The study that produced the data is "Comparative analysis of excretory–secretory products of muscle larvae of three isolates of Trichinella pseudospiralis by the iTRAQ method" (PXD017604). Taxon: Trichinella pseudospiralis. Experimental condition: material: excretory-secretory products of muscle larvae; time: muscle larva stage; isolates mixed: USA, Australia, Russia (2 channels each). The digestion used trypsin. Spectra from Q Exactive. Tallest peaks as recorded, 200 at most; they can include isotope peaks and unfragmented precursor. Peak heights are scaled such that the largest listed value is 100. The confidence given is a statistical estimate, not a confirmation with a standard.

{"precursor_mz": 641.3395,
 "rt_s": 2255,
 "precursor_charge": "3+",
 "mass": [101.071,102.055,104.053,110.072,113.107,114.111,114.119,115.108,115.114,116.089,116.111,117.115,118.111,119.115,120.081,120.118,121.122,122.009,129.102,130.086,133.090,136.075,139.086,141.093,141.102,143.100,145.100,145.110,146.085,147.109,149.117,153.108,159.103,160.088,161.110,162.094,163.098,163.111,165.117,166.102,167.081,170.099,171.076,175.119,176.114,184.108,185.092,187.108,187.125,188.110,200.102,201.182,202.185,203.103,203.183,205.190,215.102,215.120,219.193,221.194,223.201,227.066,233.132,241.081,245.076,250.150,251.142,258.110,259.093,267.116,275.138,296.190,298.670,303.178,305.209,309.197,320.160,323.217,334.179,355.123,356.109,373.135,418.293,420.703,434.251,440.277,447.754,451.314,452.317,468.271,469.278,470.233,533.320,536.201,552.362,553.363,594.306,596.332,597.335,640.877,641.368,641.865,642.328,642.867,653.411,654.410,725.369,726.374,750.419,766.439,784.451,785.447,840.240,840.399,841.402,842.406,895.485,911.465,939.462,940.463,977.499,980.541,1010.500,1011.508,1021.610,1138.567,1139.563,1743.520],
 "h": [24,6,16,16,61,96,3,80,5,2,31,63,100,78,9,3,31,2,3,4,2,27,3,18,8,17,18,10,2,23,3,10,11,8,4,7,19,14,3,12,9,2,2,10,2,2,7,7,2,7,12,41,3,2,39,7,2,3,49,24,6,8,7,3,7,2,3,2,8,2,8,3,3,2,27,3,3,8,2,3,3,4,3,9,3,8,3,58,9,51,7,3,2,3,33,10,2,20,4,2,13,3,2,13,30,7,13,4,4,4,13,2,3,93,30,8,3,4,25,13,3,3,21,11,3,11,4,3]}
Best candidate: [iTRAQ8plex]-YQEDVAQMTTK[iTRAQ8plex]
Confidence: confident
Elemental formula: C69[13C]14H136N20[15N]2O27S
Calculated monoisotopic mass: 1921.0076 Da
Precursor error: -5.7 ppm
Matched intensity: 67%
Bond coverage: 10 of 10
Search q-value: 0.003
Precursor neutral mass: 1920.997 Da
Peptide ends: one end was not made by the enzyme
Peak assignments: immonium Q (101.07) | immonium E (102.06) | immonium M (104.05) | reporter ion (113.11) | reporter ion (114.11) | reporter ion (114.12) | reporter ion (115.11) | reporter ion (115.11) | reporter ion (116.11) | reporter ion (117.12) | reporter ion (118.11) | reporter ion (119.12) | reporter ion (120.12) | reporter ion (121.12) | immonium Y (136.08) | internal TT-H2O (185.09) | internal DV-CO (187.11) | internal AQ (200.10) | internal TT (203.10) | internal DV (215.10) | internal ED-H2O (227.07) | internal ED (245.08) | intact tag (305.21) | internal QED-H2O (355.12) | internal QED (373.14) | a1 (440.28) | y5-H2O(2+) (447.75) | y1 (451.31) | y1 isotope (452.32) | b1 (468.27) | b1 isotope (469.28) | y2 (552.36) | y2 isotope (553.36) | b2 (596.33) | b2 isotope (597.34) | y3 (653.41) | y3 isotope (654.41) | b3 (725.37) | b3 isotope (726.37) | y4-H2O (766.44) | y4 (784.45) | b4 (840.40) | b4 isotope (841.40) | b4 2nd isotope (842.41) | y5-NH3 (895.49) | a5 (911.47) | b5 (939.46) | b5 isotope (940.46) | b6 (1010.50) | b6 isotope (1011.51) | b7 (1138.57) | b7 isotope (1139.56)